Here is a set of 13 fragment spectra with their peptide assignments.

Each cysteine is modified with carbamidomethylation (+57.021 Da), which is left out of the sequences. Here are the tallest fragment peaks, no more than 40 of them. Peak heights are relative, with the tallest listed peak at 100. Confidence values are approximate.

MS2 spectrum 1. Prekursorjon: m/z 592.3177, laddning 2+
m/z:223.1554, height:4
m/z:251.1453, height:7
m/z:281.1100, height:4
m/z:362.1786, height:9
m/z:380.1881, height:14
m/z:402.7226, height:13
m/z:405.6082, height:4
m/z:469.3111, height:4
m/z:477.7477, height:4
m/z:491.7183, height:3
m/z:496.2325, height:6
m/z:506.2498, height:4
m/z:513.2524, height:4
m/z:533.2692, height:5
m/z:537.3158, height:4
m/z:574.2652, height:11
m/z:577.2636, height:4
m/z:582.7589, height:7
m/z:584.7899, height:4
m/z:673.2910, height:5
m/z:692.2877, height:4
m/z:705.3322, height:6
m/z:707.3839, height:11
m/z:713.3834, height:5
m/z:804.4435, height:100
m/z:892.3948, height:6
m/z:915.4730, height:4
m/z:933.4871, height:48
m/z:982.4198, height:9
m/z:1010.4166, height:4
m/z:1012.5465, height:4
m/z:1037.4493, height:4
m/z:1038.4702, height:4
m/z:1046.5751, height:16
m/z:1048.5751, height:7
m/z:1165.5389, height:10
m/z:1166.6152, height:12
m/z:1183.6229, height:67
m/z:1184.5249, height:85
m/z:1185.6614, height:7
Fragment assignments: 707.3839 y6, 804.4435 y7 +P, 402.7226 y7(2+), 933.4871 y8 +E, 1046.5751 y9 +L, 251.1453 b2 +HL, 380.1881 b3 +E, 915.4730 y8-18, 362.1786 b3-18, 223.1554 a2, 1183.6229 p
Putative peptide: HLEPPVQAHR
How sure: 0.90
Formula: C52H82N18O14; Monoisotopic mass: 1182.6258 Da; Mass error: -4.2 ppm; Matched intensity: 55%; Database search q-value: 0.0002; Species: Mus musculus

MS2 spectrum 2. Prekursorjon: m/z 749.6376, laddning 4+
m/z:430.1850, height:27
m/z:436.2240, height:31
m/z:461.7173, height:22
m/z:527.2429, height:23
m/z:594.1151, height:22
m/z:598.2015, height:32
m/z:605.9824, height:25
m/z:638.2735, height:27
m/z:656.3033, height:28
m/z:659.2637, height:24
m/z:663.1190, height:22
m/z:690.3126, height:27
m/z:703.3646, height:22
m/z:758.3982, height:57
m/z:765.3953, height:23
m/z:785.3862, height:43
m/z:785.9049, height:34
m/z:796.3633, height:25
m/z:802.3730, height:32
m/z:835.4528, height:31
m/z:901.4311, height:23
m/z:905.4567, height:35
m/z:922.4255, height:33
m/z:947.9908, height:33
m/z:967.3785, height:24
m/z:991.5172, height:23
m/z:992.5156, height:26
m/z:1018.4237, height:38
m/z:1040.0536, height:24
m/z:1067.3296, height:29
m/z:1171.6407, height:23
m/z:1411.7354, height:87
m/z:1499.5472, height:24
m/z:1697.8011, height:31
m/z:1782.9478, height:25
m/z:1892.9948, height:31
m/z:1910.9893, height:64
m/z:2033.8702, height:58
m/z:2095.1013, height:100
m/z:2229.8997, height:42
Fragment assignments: 1411.7354 y11, 1782.9478 y15, 1910.9893 y16 +Q, 991.5172 y17(2+) +A, 2095.1013 y18 +L, 430.1850 b4, 527.2429 b5 +P, 802.3730 b7 +QF, 901.4311 b8 +V, 1892.9948 y16-18, 638.2735 b6-17
Putative peptide: LNSDPQFVLAQNVGTTHDLLDICLRR
How sure: 0.90
Formula: C129H211N39O41S; Monoisotopic mass: 2994.5345 Da; Mass error: -4.4 ppm; Matched intensity: 34%; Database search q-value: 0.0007; Species: Mus musculus

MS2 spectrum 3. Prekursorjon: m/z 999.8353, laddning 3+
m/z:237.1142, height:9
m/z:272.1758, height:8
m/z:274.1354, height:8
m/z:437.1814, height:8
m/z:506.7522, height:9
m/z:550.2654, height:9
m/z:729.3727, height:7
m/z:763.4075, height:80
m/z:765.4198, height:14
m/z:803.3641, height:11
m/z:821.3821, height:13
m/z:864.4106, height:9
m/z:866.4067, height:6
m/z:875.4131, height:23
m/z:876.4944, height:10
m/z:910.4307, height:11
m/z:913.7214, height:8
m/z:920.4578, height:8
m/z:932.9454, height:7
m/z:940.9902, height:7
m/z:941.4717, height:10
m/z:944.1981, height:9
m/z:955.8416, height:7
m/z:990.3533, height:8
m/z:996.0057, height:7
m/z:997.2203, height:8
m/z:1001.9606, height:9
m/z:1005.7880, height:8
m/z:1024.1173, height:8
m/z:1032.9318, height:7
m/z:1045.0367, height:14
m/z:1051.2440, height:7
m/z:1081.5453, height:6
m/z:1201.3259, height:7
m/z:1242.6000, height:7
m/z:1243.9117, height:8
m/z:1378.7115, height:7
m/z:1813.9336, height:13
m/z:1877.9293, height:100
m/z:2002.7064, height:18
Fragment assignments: 763.4075 y6, 876.4944 y7 +I, 1877.9293 y16, 996.0057 y17(2+) +I, 437.1814 b3 +SYW, 550.2654 b4 +L, 910.4307 b8, 1813.9336 y16-64, 821.3821 b7-18
Putative peptide: SYWLSTTAPIPM[Oxidation]M[Oxidation]PVGQTQIPQYISR
How sure: 0.90
Formula: C135H209N33O40S2; Monoisotopic mass: 2996.4776 Da; Mass error: +2.2 ppm; Matched intensity: 47%; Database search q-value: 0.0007; Species: Mus musculus

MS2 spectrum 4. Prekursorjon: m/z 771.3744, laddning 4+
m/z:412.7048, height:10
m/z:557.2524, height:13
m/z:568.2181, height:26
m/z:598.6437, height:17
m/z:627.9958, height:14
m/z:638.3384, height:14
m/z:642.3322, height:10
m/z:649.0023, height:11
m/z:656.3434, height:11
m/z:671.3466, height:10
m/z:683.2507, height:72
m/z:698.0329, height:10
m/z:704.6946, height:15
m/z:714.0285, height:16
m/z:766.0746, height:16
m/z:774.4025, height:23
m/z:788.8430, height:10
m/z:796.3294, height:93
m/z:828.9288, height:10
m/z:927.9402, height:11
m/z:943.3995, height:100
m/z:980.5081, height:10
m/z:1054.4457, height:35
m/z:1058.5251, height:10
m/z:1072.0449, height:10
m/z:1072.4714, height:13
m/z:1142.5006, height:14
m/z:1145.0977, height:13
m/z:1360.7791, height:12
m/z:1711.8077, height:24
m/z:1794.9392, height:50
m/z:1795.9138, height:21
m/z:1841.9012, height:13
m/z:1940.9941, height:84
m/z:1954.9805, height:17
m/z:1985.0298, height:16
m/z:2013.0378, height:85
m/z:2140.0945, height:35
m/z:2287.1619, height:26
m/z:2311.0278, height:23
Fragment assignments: 568.2181 y4, 683.2507 y5 +D, 796.3294 y6 +L, 943.3995 y7 +F, 1142.5006 y9 +AQ, 598.6437 b16(3+), 1940.9941 b17 +F, 671.3466 b18(3+) +A, 2140.0945 b19 +Q, 714.0285 b19(3+), 2287.1619 b20 +F, 1054.4457 y8-17
Putative peptide: HKPKATAEQLKTVMDDFAQFLDTCCK
How sure: 0.90
Formula: C133H212N36O42S3; Monoisotopic mass: 3081.4722 Da; Mass error: -1.2 ppm; Matched intensity: 52%; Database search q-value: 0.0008; Species: Mus musculus

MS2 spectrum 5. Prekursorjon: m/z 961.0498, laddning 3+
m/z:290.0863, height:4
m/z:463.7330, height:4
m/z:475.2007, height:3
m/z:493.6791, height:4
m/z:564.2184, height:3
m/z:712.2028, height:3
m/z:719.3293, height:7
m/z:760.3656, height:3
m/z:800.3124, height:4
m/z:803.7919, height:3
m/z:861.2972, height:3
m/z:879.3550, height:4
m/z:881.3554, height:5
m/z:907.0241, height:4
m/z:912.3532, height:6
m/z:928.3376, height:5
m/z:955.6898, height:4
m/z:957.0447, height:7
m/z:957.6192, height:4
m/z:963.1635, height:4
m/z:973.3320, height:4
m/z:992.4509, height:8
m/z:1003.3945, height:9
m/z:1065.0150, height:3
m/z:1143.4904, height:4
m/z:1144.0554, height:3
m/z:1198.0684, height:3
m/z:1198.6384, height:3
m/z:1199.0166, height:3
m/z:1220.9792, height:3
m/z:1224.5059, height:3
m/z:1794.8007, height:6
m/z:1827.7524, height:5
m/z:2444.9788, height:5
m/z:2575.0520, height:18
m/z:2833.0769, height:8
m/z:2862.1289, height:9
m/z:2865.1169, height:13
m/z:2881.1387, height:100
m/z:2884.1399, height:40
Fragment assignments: 719.3293 y7, 879.3550 y8 +C, 992.4509 y9 +I, 760.3656 y14(2+), 1794.8007 y16 +CD, 2444.9788 y21, 712.2028 b5, 973.3320 b7 +NF, 2881.1387 p
Putative peptide: FCECDNFNCDRSNGLICGGNGVCR
How sure: 0.90
Formula: C112H173N39O41S5; Monoisotopic mass: 2880.1255 Da; Mass error: +0.7 ppm; Matched intensity: 42%; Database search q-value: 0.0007; Species: Mus musculus

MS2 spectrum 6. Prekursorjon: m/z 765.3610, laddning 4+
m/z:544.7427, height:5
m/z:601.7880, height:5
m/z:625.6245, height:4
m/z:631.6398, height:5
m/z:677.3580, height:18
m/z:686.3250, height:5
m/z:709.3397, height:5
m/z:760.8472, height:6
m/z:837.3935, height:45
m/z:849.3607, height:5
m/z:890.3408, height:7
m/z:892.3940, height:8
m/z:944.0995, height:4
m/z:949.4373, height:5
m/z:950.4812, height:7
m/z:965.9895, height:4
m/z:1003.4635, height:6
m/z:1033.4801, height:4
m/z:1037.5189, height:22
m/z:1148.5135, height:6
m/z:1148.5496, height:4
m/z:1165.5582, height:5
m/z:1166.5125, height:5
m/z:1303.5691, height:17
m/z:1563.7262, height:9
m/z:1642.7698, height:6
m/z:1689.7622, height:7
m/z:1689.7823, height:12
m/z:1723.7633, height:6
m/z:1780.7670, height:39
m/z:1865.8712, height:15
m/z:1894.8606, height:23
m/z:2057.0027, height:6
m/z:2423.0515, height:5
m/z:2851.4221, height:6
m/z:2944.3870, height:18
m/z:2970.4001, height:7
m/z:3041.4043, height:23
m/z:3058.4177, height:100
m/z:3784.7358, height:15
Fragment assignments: 677.3580 y5, 837.3935 y6 +C, 950.4812 y7 +L, 1037.5189 y8 +S, 1165.5582 y9 +Q, 1642.7698 y13, 631.6398 y15(3+) +HI, 2944.3870 y23, 1003.4635 b8, 1166.5125 b9 +Y, 1303.5691 b10 +H, 1563.7262 b12 +IF, 1723.7633 b13 +C, 1780.7670 b14 +G, 1148.5496 y9-17, 1148.5135 b9-18, 760.8472 p-18(4+), 3058.4177 p
Putative peptide: NTCQKEEIYHIFCGIQSLCCLEKK
How sure: 0.99
Formula: C130H208N36O41S4; Monoisotopic mass: 3057.4181 Da; Mass error: -1.0 ppm; Matched intensity: 64%; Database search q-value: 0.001; Species: Mus musculus

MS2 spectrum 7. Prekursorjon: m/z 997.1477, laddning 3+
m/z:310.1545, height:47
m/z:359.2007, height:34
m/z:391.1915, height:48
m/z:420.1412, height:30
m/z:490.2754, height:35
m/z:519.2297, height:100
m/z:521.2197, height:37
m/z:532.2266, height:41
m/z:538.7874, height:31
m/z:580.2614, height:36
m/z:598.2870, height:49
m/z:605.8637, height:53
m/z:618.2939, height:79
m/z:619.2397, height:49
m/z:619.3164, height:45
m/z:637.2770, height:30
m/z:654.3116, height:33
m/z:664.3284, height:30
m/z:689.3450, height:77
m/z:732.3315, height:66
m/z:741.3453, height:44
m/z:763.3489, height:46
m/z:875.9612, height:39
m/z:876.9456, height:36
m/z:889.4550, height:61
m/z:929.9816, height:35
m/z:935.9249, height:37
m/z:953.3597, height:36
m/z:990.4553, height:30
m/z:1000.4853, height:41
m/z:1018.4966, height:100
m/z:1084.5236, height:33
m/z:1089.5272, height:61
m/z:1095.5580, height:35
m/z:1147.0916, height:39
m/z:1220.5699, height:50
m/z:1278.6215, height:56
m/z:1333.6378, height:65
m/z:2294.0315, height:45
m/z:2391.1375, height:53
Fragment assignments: 359.2007 y3 +SPR, 519.2297 y4 +C, 618.2939 y5 +V, 689.3450 y6 +A, 889.4550 y8 +SL, 1018.4966 y9 +E, 1220.5699 y11 +SD, 1333.6378 y12 +L, 1089.5272 y20(2+), 598.2870 b5, 1000.4853 y9-18, 619.3164 b12-17(2+), 763.3489 b14-18(2+), 876.9456 b16-17(2+)
Putative peptide: SALYYVDLSGGKCELLSDESLAVCSPR
How sure: 0.90
Formula: C128H205N33O45S2; Monoisotopic mass: 2988.4209 Da; Mass error: +0.1 ppm; Matched intensity: 45%; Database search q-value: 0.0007; Species: Mus musculus

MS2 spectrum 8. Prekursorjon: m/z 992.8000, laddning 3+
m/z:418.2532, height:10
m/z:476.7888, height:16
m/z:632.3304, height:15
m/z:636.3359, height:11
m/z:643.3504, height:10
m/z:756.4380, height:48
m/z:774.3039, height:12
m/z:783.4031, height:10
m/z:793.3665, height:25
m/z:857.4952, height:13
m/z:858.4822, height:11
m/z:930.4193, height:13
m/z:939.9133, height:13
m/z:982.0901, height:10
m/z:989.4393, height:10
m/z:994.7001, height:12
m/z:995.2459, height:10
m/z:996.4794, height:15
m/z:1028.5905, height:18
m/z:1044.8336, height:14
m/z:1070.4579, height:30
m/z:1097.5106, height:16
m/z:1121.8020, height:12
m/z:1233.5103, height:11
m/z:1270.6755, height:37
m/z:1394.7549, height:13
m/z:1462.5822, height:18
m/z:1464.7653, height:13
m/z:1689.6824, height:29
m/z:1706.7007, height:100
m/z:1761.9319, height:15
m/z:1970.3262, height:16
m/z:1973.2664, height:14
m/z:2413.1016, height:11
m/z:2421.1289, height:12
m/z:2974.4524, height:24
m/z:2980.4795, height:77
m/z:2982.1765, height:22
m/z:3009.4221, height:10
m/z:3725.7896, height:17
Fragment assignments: 632.3304 y5, 1070.4579 y8 +DYC, 1233.5103 y9 +Y, 1462.5822 y11 +ND, 1706.7007 y13 +PF, 643.3504 b5, 756.4380 b6 +I, 857.4952 b7 +T, 1270.6755 b11, 1689.6824 y13-17, 476.7888 b8-18(2+)
Putative peptide: RIIEMITIGDQPFNDYDYCNTELR
How sure: 0.90
Formula: C129H198N34O43S2; Monoisotopic mass: 2975.3793 Da; Mass error: -0.4 ppm; Matched intensity: 41%; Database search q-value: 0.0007; Species: Mus musculus

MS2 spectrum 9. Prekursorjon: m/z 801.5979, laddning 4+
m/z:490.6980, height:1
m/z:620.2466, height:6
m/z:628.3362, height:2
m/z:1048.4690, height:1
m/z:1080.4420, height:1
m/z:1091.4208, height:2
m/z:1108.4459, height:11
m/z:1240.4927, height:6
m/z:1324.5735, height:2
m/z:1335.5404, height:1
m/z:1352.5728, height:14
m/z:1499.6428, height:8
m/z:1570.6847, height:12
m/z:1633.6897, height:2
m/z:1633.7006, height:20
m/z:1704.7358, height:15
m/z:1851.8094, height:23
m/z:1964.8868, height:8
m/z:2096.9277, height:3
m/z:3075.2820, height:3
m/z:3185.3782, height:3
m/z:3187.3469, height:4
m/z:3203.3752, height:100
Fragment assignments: 1633.7006 y13, 1704.7358 y14 +A, 1851.8094 y15 +F, 1964.8868 y16 +L, 1048.4690 y17(2+) +M, 3075.2820 y24, 490.6980 b7(2+), 1108.4459 b8 +Q, 620.2466 b9(2+) +M, 1352.5728 b10 +L, 1499.6428 b11 +F, 1570.6847 b12 +A, 1091.4208 b8-17, 1335.5404 b10-17, 1324.5735 a10, 3203.3752 p
Putative peptide: KYCEHDFQMLFAPCCHQCGEFIIGR
How sure: 0.90
Formula: C139H203N39O39S5; Monoisotopic mass: 3202.3704 Da; Mass error: -2.5 ppm; Matched intensity: 92%; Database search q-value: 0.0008; Species: Mus musculus

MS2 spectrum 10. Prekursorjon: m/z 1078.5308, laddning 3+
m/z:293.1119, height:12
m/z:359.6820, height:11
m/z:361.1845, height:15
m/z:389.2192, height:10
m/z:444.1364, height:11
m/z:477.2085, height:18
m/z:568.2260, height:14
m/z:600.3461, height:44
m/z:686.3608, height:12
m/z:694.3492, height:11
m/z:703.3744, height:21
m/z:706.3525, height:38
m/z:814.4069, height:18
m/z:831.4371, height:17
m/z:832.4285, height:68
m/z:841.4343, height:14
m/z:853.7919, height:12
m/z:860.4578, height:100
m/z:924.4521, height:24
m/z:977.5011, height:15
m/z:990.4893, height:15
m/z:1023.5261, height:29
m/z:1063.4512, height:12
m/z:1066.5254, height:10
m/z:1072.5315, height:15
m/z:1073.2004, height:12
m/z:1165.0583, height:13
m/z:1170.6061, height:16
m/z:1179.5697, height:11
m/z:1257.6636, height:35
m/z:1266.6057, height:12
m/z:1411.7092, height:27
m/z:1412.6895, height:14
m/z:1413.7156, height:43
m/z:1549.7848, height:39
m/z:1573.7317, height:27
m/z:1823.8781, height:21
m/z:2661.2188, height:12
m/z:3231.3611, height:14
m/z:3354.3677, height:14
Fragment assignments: 600.3461 y5, 860.4578 y7 +PY, 1023.5261 y8 +Y, 1170.6061 y9 +F, 1411.7092 y12 +PSG, 706.3525 y12(2+), 924.4521 y15(2+) +YLC, 477.2085 b5, 703.3744 b7 +LL, 831.4371 b8 +Q, 1257.6636 b13, 1549.7848 b15 +EY, 1165.0583 y20-17(2+), 686.3608 b7-17, 814.4069 b8-17, 1072.5315 p-18(3+), 293.1119 int(EY), 389.2192 int(FQL)
Putative peptide: GGSFQLLQGGQALEYLCPSGFYPYPVQTR
How sure: 0.90
Formula: C148H217N37O43S; Monoisotopic mass: 3232.5652 Da; Mass error: +1.7 ppm; Matched intensity: 56%; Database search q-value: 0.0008

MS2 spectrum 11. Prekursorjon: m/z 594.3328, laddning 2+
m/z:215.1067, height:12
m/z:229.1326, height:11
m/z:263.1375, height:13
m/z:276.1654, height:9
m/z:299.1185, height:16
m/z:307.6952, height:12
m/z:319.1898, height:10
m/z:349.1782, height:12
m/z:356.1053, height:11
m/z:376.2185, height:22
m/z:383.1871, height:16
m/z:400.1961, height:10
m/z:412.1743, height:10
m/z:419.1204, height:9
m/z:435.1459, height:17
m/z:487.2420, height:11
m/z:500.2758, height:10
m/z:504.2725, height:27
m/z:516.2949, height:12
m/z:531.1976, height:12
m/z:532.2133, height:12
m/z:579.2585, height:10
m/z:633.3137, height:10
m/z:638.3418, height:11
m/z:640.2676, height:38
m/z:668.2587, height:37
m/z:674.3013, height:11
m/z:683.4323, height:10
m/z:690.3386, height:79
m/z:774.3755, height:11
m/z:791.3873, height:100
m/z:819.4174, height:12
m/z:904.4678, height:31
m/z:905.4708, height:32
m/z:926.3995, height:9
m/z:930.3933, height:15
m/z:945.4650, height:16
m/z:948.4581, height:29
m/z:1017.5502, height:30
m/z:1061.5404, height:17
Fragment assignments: 319.1898 y3 +TAK, 376.2185 y4 +G, 504.2725 y5 +Q, 633.3137 y6 +E, 690.3386 y7 +G, 791.3873 y8 +T, 904.4678 y9 +L, 1017.5502 y10 +L, 487.2420 y5-17, 774.3755 y8-17, 500.2758 y10-18(2+), 905.4708 y9 iso1
Putative peptide: AVLLTGEQGTAK
How sure: 0.99
Formula: C51H90N14O18; Monoisotopic mass: 1186.6558 Da; Mass error: -4.0 ppm; Matched intensity: 48%; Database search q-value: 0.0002; Species: Mus musculus

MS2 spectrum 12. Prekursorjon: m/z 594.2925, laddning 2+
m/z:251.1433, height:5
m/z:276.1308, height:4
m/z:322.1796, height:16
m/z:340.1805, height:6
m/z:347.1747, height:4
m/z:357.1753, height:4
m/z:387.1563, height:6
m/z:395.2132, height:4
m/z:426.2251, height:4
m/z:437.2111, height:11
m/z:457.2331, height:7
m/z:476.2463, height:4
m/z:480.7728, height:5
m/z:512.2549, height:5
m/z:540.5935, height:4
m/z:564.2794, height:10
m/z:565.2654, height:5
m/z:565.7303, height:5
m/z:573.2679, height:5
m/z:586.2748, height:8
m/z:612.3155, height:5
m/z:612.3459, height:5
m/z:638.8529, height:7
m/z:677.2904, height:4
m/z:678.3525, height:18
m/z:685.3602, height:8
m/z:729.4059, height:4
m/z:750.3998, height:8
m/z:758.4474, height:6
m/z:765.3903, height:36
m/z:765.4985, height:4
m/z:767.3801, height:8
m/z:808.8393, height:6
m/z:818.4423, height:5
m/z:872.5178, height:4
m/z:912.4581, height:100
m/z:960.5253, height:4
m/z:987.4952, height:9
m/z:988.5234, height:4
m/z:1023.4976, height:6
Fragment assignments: 322.1796 y2 +FR, 437.2111 y3 +D, 565.2654 y4 +Q, 678.3525 y5 +L, 765.3903 y6 +S, 912.4581 y7 +F, 276.1308 b2 +FQ, 1023.4976 y8-17, 512.2549 y8-17(2+), 395.2132 a3, 357.1753 int(LQD), 476.2463 int(QFSL)
Putative peptide: FQFSLQDFR
How sure: 0.99
Formula: C56H78N14O15; Monoisotopic mass: 1186.5771 Da; Mass error: -5.6 ppm; Matched intensity: 57%; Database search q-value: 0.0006; Species: Mus musculus

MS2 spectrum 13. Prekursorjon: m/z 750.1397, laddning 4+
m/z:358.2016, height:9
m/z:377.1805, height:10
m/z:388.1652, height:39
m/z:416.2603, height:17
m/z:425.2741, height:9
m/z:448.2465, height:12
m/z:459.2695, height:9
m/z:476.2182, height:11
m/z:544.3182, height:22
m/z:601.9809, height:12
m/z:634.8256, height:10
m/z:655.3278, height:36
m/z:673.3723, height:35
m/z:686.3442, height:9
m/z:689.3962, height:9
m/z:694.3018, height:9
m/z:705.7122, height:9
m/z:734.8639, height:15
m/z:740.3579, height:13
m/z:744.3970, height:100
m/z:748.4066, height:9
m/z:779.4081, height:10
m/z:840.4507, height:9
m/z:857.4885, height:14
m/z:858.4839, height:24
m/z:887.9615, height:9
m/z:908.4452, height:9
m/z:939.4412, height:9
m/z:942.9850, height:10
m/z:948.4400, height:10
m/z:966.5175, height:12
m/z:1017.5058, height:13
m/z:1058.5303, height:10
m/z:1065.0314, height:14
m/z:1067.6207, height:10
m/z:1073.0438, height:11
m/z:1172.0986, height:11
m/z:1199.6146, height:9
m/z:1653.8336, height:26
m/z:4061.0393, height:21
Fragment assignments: 416.2603 y3 +LQR, 544.3182 y4 +Q, 673.3723 y5 +E, 744.3970 y6 +A, 857.4885 y7 +L, 942.9850 y16(2+), 1073.0438 y18(2+) +LF, 1172.0986 y20(2+) +PT, 388.1652 b3 +LNC, 655.3278 b6 +PVA, 966.5175 b9 +PTL, 840.4507 y7-17
Putative peptide: LNCPVAPTLFLEFHGSQQTLAEQLQR
How sure: 0.90
Formula: C133H209N37O40S; Monoisotopic mass: 2996.5178 Da; Mass error: +4.0 ppm; Matched intensity: 49%; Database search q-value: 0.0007; Species: Mus musculus

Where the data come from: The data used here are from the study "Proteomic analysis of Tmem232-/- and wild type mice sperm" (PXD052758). The sample material stems from Mus musculus. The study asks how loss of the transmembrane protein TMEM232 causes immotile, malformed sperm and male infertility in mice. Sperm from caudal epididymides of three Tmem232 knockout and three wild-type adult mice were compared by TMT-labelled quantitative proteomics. Cleaved with trypsin. For these measurements the instrument was timsTOF Pro. The software merged each recognised isotope cluster into one peak at charge 1.